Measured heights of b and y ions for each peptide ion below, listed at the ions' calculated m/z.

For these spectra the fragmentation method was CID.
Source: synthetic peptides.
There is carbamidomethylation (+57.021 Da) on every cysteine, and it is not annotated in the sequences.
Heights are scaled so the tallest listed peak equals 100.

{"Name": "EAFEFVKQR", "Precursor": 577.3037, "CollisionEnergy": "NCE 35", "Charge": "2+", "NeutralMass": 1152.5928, "peakList": [[175.1190, 25, "y1"], [201.0870, 6, "b2"], [265.6741, 1, "y4(2+)"], [303.1775, 31, "y2"], [339.2083, 11, "y5(2+)"], [348.1554, 7, "b3"], [403.7296, 12, "y6(2+)"], [426.2185, 1, "b7(2+)"], [431.2725, 61, "y3"], [477.1980, 100, "b4"], [477.2638, 100, "y7(2+)"], [490.2478, 1, "b8(2+)"], [512.7823, 42, "y8(2+)"], [530.3409, 48, "y4"], [624.2664, 5, "b5"], [677.4093, 87, "y5"], [723.3348, 6, "b6"], [806.4519, 38, "y6"], [851.4298, 1, "b7"], [953.5203, 15, "y7"], [979.4883, 42, "b8"], [1024.5575, 1, "y8"]]}

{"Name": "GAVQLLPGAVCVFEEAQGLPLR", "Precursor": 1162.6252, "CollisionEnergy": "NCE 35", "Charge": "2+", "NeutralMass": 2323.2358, "peakList": [[356.1928, 1, "b4"], [385.2558, 7, "y3"], [469.2769, 4, "b5"], [498.3398, 1, "y4"], [555.3613, 4, "y5"], [582.3610, 14, "b6"], [629.8431, 1, "y11(2+)"], [679.4138, 1, "b7"], [683.4199, 3, "y6"], [709.8585, 1, "y12(2+)"], [736.4352, 1, "b8"], [754.4570, 3, "y7"], [759.3927, 1, "y13(2+)"], [794.9113, 1, "y14(2+)"], [807.4723, 4, "b9"], [823.4219, 1, "y15(2+)"], [871.9484, 12, "y16(2+)"], [883.4996, 3, "y8"], [906.5407, 5, "b10"], [928.4904, 6, "y17(2+)"], [985.0324, 2, "y18(2+)"], [1012.5422, 5, "y9"], [1049.0616, 2, "y19(2+)"], [1066.5714, 2, "b11"], [1098.5959, 2, "y20(2+)"], [1134.1145, 3, "y21(2+)"], [1165.6398, 1, "b12"], [1258.6790, 3, "y11"], [1312.7083, 2, "b13"], [1418.7097, 14, "y12"], [1441.7509, 2, "b14"], [1517.7781, 10, "y13"], [1570.7933, 3, "b15"], [1588.8152, 4, "y14"], [1641.8304, 2, "b16"], [1645.8367, 4, "y15"], [1742.8894, 100, "y16"], [1769.8890, 4, "b17"], [1826.9105, 1, "b18"], [1855.9735, 6, "y17"], [1939.9946, 14, "b19"], [1969.0575, 1, "y18"]]}

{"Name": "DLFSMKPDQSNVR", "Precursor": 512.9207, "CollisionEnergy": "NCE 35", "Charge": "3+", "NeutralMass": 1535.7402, "peakList": [[175.1190, 1, "y1"], [229.1183, 11, "b2"], [274.1874, 1, "y2"], [302.1641, 1, "y5(2+)"], [361.6807, 1, "b6(2+)"], [376.1867, 6, "b3"], [388.2303, 1, "y3"], [408.2039, 2, "y7(2+)"], [463.2187, 3, "b4"], [467.7206, 1, "b8(2+)"], [472.2514, 3, "y8(2+)"], [475.2623, 2, "y4"], [531.7499, 1, "b9(2+)"], [537.7717, 9, "y9(2+)"], [575.2659, 1, "b10(2+)"], [581.2877, 47, "y10(2+)"], [594.2592, 1, "b5"], [603.3209, 1, "y5"], [632.2874, 1, "b11(2+)"], [654.8219, 100, "y11(2+)"], [718.3478, 1, "y6"], [722.3542, 1, "b6"], [815.4006, 1, "y7"], [819.4069, 1, "b7"], [1062.4924, 1, "b9"]]}

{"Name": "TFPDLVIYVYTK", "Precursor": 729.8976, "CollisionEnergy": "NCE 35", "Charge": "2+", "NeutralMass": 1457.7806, "peakList": [[248.1605, 1, "y2"], [249.1234, 4, "b2"], [346.1761, 1, "b3"], [411.2238, 3, "y3"], [443.2577, 1, "y7(2+)"], [461.2031, 1, "b4"], [510.2922, 2, "y4"], [557.3132, 1, "y9(2+)"], [574.2871, 3, "b5"], [605.8395, 100, "y10(2+)"], [673.3555, 9, "y5"], [679.3737, 2, "y11(2+)"], [786.4396, 8, "y6"], [885.5081, 4, "y7"], [949.5029, 1, "b8"], [998.5921, 2, "y8"], [1048.5714, 2, "b9"], [1113.6190, 1, "y9"], [1210.6718, 34, "y10"], [1211.6346, 15, "b10"], [1312.6824, 1, "b11"]]}

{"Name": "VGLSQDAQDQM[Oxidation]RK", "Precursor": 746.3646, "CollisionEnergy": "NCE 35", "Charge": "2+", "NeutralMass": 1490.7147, "peakList": [[270.1812, 3, "b3"], [303.2139, 5, "y2"], [357.2133, 5, "b4"], [446.7189, 3, "y7(2+)"], [450.2493, 15, "y3"], [485.2718, 7, "b5"], [504.2324, 2, "y8(2+)"], [568.2617, 7, "y9(2+)"], [578.3079, 100, "y4"], [600.2988, 47, "b6"], [611.7776, 41, "y10(2+)"], [668.3197, 32, "y11(2+)"], [671.3359, 10, "b7"], [673.3119, 15, "b12(2+)"], [693.3348, 33, "y5"], [696.8304, 43, "y12(2+)"], [799.3945, 8, "b8"], [821.3934, 18, "y6"], [892.4305, 96, "y7"], [914.4214, 88, "b9"], [1007.4575, 36, "y8"], [1042.4800, 4, "b10"], [1135.5160, 8, "y9"], [1189.5154, 2, "b11"], [1222.5481, 8, "y10"], [1335.6321, 1, "y11"], [1345.6165, 3, "b12"], [1392.6536, 1, "y12"]]}

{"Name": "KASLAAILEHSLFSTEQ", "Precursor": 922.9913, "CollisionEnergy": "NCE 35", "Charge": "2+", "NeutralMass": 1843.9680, "peakList": [[276.1190, 2, "y2"], [287.1714, 1, "b3"], [377.1667, 6, "y3"], [384.7525, 2, "b8(2+)"], [400.2554, 3, "b4"], [449.2738, 1, "b9(2+)"], [464.1987, 19, "y4"], [471.2926, 8, "b5"], [517.8033, 2, "b10(2+)"], [539.2460, 1, "y9(2+)"], [542.3297, 14, "b6"], [561.3193, 5, "b11(2+)"], [595.7880, 3, "y10(2+)"], [611.2672, 24, "y5"], [617.8613, 7, "b12(2+)"], [652.3301, 1, "y11(2+)"], [655.4138, 38, "b7"], [687.8486, 1, "y12(2+)"], [691.3956, 25, "b13(2+)"], [723.3672, 2, "y13(2+)"], [724.3512, 8, "y6"], [734.9116, 14, "b14(2+)"], [768.4978, 40, "b8"], [779.9092, 2, "y14(2+)"], [785.4354, 22, "b15(2+)"], [811.3832, 10, "y7"], [823.4252, 6, "y15(2+)"], [849.9567, 100, "b16(2+)"], [858.9438, 9, "y16(2+)"], [897.5404, 33, "b9"], [948.4421, 33, "y8"], [1034.5994, 35, "b10"], [1077.4847, 25, "y9"], [1121.6313, 17, "b11"], [1190.5688, 41, "y10"], [1234.7155, 62, "b12"], [1303.6528, 16, "y11"], [1374.6899, 14, "y12"], [1381.7838, 92, "b13"], [1445.7271, 7, "y13"], [1468.8158, 21, "b14"], [1558.8112, 2, "y14"], [1569.8635, 9, "b15"], [1645.8431, 4, "y15"], [1698.9061, 5, "b16"], [1716.8802, 3, "y16"]]}

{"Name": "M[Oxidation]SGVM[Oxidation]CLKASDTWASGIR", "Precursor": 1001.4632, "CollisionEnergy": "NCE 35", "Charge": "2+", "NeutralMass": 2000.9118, "peakList": [[288.2030, 1, "y2"], [292.0962, 1, "b3"], [345.2245, 4, "y3"], [391.1646, 2, "b4"], [432.2565, 10, "y4"], [503.2936, 11, "y5"], [532.2620, 1, "y10(2+)"], [538.2000, 4, "b5"], [549.2430, 2, "b10(2+)"], [596.3094, 1, "y11(2+)"], [652.8515, 1, "y12(2+)"], [657.2803, 1, "b12(2+)"], [689.3729, 14, "y6"], [698.2307, 4, "b6"], [732.8668, 4, "y13(2+)"], [750.3200, 1, "b13(2+)"], [785.8386, 2, "b14(2+)"], [790.4206, 100, "y7"], [806.3845, 16, "y14(2+)"], [811.3147, 12, "b7"], [829.3546, 2, "b15(2+)"], [855.9188, 8, "y15(2+)"], [857.8653, 3, "b16(2+)"], [884.4294, 26, "y16(2+)"], [905.4476, 16, "y8"], [914.4073, 2, "b17(2+)"], [927.9455, 7, "y17(2+)"], [939.4097, 16, "b8"], [992.4796, 87, "y9"], [1010.4468, 2, "b9"], [1063.5167, 87, "y10"], [1097.4788, 3, "b10"], [1191.6117, 47, "y11"], [1212.5057, 33, "b11"], [1304.6957, 14, "y12"], [1313.5535, 2, "b12"], [1464.7263, 19, "y13"], [1499.6327, 3, "b13"], [1570.6698, 4, "b14"], [1611.7617, 5, "y14"], [1657.7019, 2, "b15"], [1710.8302, 1, "y15"], [1714.7234, 1, "b16"], [1827.8074, 5, "b17"], [1854.8837, 1, "y17"]]}

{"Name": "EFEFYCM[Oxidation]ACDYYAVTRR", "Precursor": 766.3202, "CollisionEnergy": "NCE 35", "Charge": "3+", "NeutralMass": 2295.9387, "peakList": [[277.1183, 3, "b2"], [301.6903, 1, "y5(2+)"], [383.2219, 1, "y6(2+)"], [406.1609, 3, "b3"], [432.2677, 1, "y3"], [522.2671, 1, "y8(2+)"], [531.3362, 1, "y4"], [553.2293, 1, "b4"], [602.2824, 6, "y9(2+)"], [602.3733, 6, "y5"], [637.8010, 10, "y10(2+)"], [711.3187, 15, "y11(2+)"], [716.2926, 2, "b5"], [791.3340, 86, "y12(2+)"], [872.8657, 100, "y13(2+)"], [876.3232, 1, "b6"], [928.4999, 1, "y7"], [946.3998, 38, "y14(2+)"], [1010.9211, 23, "y15(2+)"], [1023.3586, 1, "b7"], [1043.5269, 1, "y8"], [1084.4553, 1, "y16(2+)"], [1203.5575, 1, "y9"]]}

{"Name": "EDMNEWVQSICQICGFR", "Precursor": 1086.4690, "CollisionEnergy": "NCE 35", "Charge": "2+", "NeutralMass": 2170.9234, "peakList": [[322.1874, 1, "y2"], [379.2088, 6, "y3"], [490.1602, 7, "b4"], [539.2395, 30, "y4"], [570.7681, 3, "y9(2+)"], [619.2028, 7, "b5"], [634.7974, 2, "y10(2+)"], [652.3235, 22, "y5"], [684.3315, 3, "y11(2+)"], [777.3712, 6, "y12(2+)"], [780.3821, 21, "y6"], [805.2821, 9, "b6"], [841.8925, 5, "y13(2+)"], [898.9140, 9, "y14(2+)"], [904.3505, 16, "b7"], [940.4128, 100, "y7"], [1021.9477, 10, "y16(2+)"], [1032.4092, 34, "b8"], [1053.4968, 70, "y8"], [1119.4412, 5, "b9"], [1140.5288, 67, "y9"], [1232.5253, 14, "b10"], [1268.5874, 92, "y10"], [1367.6559, 38, "y11"], [1392.5559, 8, "b11"], [1520.6145, 9, "b12"], [1553.7351, 22, "y12"], [1633.6985, 11, "b13"], [1682.7777, 4, "y13"], [1793.7291, 4, "b14"], [1850.7506, 1, "b15"], [1927.8612, 2, "y15"], [1997.8191, 13, "b16"]]}